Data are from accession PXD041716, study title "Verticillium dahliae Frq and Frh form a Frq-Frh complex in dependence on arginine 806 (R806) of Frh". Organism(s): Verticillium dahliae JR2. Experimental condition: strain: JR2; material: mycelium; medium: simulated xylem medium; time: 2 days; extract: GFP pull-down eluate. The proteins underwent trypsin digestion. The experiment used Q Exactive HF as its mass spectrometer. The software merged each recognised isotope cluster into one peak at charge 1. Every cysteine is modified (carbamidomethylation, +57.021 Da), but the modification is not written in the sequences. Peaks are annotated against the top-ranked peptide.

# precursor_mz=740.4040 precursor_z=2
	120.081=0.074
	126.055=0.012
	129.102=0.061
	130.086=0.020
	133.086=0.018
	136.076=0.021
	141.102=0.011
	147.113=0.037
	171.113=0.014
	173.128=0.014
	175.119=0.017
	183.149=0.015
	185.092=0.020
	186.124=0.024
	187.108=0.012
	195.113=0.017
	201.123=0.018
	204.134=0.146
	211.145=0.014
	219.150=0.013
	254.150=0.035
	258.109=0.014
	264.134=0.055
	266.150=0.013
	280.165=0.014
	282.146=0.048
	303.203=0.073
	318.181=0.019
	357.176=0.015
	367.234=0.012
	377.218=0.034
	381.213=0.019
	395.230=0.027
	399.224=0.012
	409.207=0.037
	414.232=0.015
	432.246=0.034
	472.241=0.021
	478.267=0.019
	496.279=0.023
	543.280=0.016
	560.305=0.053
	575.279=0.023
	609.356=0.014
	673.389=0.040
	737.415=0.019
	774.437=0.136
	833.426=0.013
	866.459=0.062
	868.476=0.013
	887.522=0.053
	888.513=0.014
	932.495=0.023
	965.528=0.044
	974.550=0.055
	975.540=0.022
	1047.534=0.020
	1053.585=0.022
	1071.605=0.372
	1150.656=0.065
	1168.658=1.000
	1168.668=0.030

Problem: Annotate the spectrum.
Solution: 147.113: y1, 204.134: y2, 303.203: y3, 432.246: y4, 560.305: y5, 673.389: y6, 774.437: y7, 887.522: y8, 974.550: y9, 1071.605: y10, 1168.658: y11, 409.207: b4, 129.102: y1-H2O, 130.086: y1-NH3, 186.124: y2-H2O, 187.108: y2-NH3, 414.232: y4-H2O, 543.280: y5-NH3, 1150.656: y11-H2O, 575.279: b6-H2O, 381.213: a4, 173.128: int SL-CO, 183.149: int LP-CO, 185.092: int PS, 195.113: int PP, 201.123: int SL, 211.145: int LP, 258.109: int QE, 264.134: int PPS-H2O, 282.146: int PPS, 357.176: int QEV, 395.230: int SLPP, 399.224: int PSLT, 472.241: int TIQE, 496.279: int PPSLT

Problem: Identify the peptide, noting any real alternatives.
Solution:
#1 [Gln->pyro-Glu]-QSLPPSLTIQEVGK - high

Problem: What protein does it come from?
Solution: 60S ribosomal protein L38 (BJF96_g6212, A0A2J8DC25), residues 60 to 73.

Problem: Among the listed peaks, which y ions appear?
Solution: y1, y2, y3, y4, y5, y6, y7, y8, y9, y10 and y11.

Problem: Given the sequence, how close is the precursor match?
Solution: Calc. m/z 740.4063, error -3.1 ppm.

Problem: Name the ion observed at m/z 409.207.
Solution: The ion at m/z 409.207 is b4, corresponding to the first 4 residues (QSLP), charge 1+.